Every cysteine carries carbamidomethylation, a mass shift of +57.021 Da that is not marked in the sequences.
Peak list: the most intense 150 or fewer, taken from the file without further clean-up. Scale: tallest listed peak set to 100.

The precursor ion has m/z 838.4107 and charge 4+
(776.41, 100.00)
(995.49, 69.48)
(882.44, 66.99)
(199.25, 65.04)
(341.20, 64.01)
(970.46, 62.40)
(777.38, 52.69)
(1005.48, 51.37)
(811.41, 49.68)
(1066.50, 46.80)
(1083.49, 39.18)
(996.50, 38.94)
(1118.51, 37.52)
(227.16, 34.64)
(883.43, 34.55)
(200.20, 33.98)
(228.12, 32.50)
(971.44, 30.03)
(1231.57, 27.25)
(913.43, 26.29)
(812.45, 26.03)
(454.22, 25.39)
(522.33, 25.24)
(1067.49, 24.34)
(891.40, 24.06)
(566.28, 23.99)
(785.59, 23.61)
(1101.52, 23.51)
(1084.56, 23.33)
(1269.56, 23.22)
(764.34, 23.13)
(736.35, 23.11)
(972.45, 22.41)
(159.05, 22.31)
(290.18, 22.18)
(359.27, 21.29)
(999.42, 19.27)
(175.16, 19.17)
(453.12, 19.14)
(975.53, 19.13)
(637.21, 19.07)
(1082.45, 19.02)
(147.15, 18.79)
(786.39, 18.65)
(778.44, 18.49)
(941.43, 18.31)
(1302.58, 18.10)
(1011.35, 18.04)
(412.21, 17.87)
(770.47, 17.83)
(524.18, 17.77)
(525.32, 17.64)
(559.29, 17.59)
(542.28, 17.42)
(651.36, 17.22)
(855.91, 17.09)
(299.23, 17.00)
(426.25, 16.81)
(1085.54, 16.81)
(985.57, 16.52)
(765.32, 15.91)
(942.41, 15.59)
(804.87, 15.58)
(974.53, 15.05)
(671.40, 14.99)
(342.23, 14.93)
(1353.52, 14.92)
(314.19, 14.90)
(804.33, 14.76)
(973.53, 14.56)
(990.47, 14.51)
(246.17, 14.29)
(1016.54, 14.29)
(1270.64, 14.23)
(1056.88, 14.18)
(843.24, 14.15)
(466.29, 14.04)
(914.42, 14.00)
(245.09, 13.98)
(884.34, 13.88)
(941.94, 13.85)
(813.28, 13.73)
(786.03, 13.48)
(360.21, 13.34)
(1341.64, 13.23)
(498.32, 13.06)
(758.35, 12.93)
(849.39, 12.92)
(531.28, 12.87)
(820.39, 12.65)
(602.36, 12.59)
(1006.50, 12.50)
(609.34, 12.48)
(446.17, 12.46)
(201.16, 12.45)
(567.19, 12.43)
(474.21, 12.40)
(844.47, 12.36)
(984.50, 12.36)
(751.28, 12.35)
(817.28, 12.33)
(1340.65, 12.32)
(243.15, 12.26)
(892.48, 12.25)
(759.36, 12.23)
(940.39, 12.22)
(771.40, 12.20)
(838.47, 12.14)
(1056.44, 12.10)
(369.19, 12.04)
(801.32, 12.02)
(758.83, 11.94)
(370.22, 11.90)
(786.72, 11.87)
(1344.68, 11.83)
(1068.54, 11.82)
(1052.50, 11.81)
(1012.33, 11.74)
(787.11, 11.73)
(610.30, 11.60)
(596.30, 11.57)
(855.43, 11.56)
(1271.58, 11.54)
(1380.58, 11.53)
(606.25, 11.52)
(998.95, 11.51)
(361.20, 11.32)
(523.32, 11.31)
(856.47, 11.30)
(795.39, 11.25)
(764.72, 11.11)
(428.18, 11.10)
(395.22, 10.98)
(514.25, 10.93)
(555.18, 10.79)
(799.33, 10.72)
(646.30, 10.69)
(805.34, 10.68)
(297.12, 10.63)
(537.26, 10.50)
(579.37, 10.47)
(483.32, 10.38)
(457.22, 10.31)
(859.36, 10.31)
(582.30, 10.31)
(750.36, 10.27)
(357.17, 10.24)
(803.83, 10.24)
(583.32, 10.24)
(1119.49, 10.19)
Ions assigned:
147.15: y1 +K
246.17: y2 +V
359.27: y3 +L
522.33: y4 +Y
651.36: y5 +E
811.41: y6 +C
882.44: y7 +A
995.49: y8 +L
1066.50: y9 +A
227.16: b2 +LI
341.20: b3 +N
454.22: b4 +L
596.30: b6 +AA
990.47: b10
1344.68: b14
579.37: b6-NH3
199.25: a2
523.32: y4 M+1
812.45: y6 M+1
883.43: y7 M+1
996.50: y8 M+1
1067.49: y9 M+1
Best candidate: LINLAAAEGHPSAVM(ox)DMSFANQALACEYLVK
Match probability: 0.60
Other possibilities: LINLAAAEGHPSAVMDM(ox)SFANQALACEYLVK, 0.40
The peaks do not settle the modification site.
From protein: Adenosylhomocysteinase (ahcY, Q111K6)
Position in protein: 345-375
Neutral mass: 3349.614 Da

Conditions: Sample species: Trichodesmium erythraeum IMS101. The sample: strain: IMS101. Cleaved with trypsin. Acquired on Orbitrap Fusion. Fragment m/z values are accurate only to about 0.5.